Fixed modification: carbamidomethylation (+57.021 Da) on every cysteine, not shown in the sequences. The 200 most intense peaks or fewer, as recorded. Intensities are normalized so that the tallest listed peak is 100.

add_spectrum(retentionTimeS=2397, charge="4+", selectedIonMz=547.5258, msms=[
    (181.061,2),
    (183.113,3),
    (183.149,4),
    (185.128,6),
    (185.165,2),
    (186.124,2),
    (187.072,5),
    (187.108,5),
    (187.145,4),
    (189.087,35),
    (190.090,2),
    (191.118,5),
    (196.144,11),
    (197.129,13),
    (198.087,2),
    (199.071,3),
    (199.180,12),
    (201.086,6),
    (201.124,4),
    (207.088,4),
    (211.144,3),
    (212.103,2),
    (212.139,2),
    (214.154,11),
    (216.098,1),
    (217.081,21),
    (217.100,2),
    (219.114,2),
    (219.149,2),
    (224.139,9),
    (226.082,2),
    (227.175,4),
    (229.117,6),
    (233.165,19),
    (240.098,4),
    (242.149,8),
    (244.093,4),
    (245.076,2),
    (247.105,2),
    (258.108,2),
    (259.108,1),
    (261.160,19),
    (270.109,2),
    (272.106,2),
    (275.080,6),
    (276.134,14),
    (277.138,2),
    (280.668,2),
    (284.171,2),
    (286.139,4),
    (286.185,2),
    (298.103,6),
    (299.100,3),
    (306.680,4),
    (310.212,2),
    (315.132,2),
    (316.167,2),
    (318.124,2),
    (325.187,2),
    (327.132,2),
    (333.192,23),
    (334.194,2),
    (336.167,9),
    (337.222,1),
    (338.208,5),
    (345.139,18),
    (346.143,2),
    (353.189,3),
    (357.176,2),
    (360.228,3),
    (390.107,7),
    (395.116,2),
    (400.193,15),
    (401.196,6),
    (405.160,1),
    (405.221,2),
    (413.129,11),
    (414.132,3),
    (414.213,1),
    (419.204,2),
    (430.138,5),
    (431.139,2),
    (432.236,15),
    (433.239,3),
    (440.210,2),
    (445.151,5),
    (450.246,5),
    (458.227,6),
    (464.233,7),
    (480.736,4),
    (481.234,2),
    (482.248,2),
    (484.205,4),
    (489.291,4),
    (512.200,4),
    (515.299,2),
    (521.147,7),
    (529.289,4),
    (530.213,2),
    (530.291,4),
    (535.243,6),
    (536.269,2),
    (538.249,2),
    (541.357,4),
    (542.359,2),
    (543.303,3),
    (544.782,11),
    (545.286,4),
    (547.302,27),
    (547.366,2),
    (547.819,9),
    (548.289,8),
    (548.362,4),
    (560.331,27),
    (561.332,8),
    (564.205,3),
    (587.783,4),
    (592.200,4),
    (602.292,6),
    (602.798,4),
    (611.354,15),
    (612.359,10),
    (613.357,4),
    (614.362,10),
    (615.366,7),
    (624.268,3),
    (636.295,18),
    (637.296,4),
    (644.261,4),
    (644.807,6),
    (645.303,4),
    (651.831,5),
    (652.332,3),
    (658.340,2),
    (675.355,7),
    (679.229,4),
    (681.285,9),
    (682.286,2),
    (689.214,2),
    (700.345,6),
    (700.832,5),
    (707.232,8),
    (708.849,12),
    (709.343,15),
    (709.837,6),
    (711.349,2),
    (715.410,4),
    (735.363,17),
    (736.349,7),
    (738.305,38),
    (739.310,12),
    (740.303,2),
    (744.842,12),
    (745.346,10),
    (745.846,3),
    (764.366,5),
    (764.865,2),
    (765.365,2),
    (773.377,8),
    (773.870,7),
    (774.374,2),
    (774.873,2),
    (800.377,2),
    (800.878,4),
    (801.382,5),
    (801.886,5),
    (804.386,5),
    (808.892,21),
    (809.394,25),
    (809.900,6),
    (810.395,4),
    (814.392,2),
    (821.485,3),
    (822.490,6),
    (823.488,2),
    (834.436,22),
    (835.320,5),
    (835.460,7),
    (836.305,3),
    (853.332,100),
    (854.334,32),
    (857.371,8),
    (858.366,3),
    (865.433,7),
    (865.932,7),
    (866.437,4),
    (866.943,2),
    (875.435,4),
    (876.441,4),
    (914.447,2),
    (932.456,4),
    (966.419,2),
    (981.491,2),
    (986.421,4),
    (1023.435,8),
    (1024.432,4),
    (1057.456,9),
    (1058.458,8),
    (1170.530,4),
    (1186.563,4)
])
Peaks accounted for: 489.291 [y3], 560.331 [y4], 280.668 [y4²⁺], 675.355 [y5], 804.386 [y6], 932.456 [y7], 544.782 [y8²⁺], 602.292 [y9²⁺], 651.831 [y10²⁺], 708.849 [y11²⁺], 773.377 [y12²⁺], 808.892 [y13²⁺], 865.433 [y14²⁺], 217.081 [b2], 345.139 [b3], 458.227 [b4], 286.185 [y2-NH3], 543.303 [y4-NH3], 914.447 [y7-H2O], 536.269 [y8-NH3²⁺], 1186.563 [y9-NH3], 700.345 [y11-NH3²⁺], 764.366 [y12-H2O²⁺], 800.377 [y13-NH3²⁺], 199.071 [b2-H2O], 327.132 [b3-H2O], 440.210 [b4-H2O], 189.087 [a2], 400.193 [internal DRQ], 190.090 [a2 isotope], 346.143 [b3 isotope], 401.196 [internal DRQ isotope], 545.286 [y8²⁺ isotope], 561.332 [y4 isotope], 602.798 [y9²⁺ isotope], 652.332 [y10²⁺ isotope], 764.865 [y12-H2O²⁺ isotope], 765.365 [y12-H2O²⁺ 2nd isotope], 809.394 [y13²⁺ isotope], 809.900 [y13²⁺ 2nd isotope], 810.395 [y13²⁺ 3rd isotope], 865.932 [y14²⁺ isotope], 866.437 [y14²⁺ 2nd isotope], 866.943 [y14²⁺ 3rd isotope]
Sequence: SEQLIAENVDRQEDAWRK 0.99
Formula: C92H147N29O33; Calculated mass: 2186.0716 Da; Mass error: +1.1 ppm; Intensity explained: 25%; Protein match: Paraflagellar rod protein 2C (LMXM_16_1430, E9AQV6); Protein positions: 394-411; Measured neutral mass: 2186.074 Da; Order taken from the database: S1-E2, W16-K18

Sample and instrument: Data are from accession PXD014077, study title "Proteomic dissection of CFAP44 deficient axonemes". Source organism: Leishmania mexicana MHOM/GT/2001/U1103. Promastigotes extracted with 1% octylglucoside, then 1M NaCl; flagellar skeletons purified by sucrose gradient centrifugation; FASP tryptic digestion; LC-MS/MS on Q Exactive; label-free quantitation (SINQ). The sample: strain: MHOM/GT/2001/U1103 Cas9 T7; material: flagellar skeletons (axonemes) of promastigotes; genotype: parental (Cas9 T7); extract: detergent- and salt-insoluble flagellar skeleton fraction. Cleaved with trypsin. Instrument and fragmentation method: Q Exactive, HCD.